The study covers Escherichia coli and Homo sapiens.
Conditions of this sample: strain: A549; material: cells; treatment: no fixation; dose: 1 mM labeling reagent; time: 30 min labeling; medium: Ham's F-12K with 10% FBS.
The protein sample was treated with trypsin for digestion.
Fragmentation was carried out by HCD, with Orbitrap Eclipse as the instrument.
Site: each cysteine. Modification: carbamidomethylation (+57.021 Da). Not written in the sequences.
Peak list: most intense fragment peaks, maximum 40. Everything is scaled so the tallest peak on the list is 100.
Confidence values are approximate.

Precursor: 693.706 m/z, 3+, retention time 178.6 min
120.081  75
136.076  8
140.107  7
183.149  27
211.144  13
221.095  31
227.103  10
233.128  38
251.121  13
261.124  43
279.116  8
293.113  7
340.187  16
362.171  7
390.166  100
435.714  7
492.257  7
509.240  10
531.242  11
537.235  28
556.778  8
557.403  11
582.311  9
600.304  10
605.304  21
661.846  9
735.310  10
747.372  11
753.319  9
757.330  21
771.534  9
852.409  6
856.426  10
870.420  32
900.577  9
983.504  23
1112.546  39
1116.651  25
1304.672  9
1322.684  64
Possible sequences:
  EGAFSNFPISEETIKLLK[Propionyl] 0.20
  EGAFSNFPISEETIK[Propionyl]LLK 0.20
These differ only in where the modification sits.
Measured neutral mass: 2078.096 Da
Assigned peaks, assuming the first: 557.403 -> y(4), 771.534 -> y(6), 900.577 -> y(7), 1116.651 -> y(9), 753.319 -> b(7), 735.310 -> b(7)-H2O, 120.081 -> imm(F)